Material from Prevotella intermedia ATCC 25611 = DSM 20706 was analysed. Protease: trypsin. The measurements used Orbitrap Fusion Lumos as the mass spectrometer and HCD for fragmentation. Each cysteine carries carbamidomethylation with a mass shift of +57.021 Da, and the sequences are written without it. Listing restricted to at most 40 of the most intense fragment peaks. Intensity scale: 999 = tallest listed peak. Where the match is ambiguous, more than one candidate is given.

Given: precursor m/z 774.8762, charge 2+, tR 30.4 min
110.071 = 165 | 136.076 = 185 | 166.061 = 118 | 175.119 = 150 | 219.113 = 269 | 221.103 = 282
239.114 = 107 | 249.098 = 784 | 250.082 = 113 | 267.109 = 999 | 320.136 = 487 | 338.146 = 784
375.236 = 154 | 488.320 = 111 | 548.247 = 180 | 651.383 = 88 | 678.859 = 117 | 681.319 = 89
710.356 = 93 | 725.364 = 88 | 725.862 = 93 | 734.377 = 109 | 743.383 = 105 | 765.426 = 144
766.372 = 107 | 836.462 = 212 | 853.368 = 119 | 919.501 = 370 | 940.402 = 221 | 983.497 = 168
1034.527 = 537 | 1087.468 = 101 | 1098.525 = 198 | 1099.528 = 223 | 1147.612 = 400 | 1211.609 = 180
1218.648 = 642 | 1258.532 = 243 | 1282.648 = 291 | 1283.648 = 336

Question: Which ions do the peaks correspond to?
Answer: y1 (175.119); y3 (375.236); y4 (488.320); y5 (651.383); y6 (765.426); y7 (836.462); y8 (983.497); y9 (1098.525); y10 (1211.609); y11 (1282.648); y12^2+ (710.356); b2 (267.109); b3 (338.146); y8-CH4SO (919.501); y9-CH4SO (1034.527); y10-CH4SO (1147.612); y11-CH4SO (1218.648); b2-H2O (249.098); b3-H2O (320.136); b5-H2O (548.247); a2 (239.114); prec-NH3^2+ (766.372); H immonium (110.071); Y immonium (136.076); y9 13C (1099.528); y11 13C (1283.648)

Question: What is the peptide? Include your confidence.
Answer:
1. EHALDM(ox)ANYLVTR | 99%

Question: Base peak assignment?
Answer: m/z 267.109 corresponds to b2, i.e. the first 2 residues (EH), charge 1+.

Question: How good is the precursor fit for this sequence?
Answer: The expected m/z is 774.8774, making the error -1.5 ppm.